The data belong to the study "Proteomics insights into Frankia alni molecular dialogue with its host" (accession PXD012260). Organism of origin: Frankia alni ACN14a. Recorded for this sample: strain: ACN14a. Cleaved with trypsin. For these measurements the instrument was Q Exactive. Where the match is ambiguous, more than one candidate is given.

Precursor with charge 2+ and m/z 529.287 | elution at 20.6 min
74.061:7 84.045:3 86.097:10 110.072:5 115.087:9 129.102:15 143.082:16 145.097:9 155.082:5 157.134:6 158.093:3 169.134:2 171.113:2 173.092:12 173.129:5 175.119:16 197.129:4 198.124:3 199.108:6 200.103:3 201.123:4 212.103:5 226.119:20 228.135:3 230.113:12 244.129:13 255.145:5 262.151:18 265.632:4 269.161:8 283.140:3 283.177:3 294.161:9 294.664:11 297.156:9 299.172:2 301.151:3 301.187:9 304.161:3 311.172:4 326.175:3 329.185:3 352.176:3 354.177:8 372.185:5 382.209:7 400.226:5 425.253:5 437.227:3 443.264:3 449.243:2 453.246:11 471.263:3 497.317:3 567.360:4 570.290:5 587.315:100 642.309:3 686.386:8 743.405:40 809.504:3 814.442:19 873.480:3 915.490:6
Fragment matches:
587.315 → y5
743.405 → y7
226.119 → b3-H2O
814.442 → y8
262.151 → y2
175.119 → y1
143.082 → b2
244.129 → b3
230.113 → internal TAG
173.092 → internal AT
453.246 → b6-H2O
294.161 → y5^2
115.087 → a2
145.097 → internal AT-CO
297.156 → b4-H2O
686.386 → y6
354.177 → b5-H2O
74.061 → immonium T
915.490 → y9
372.185 → b5
155.082 → internal AT-H2O
570.290 → y5-NH3
212.103 → internal TAG-H2O
197.129 → internal VP
228.135 → internal AGV
329.185 → internal TAGV
158.093 → y1-NH3
301.151 → internal ATAG
84.045 → immonium E-H2O
169.134 → internal VP-CO
449.243 → y9-H2O^2
Possible identities: {"AATAGVPVESR": 0.99}
Formula: C44H76N14O16
Theoretical neutral mass: 1056.5564 Da
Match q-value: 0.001
Protein: Isocitrate dehydrogenase [NADP] (icd, Q0RKL6)
Neutral mass: 1056.559 Da
Specificity: one end was not made by the enzyme
Order not shown by the fragments: P7-E9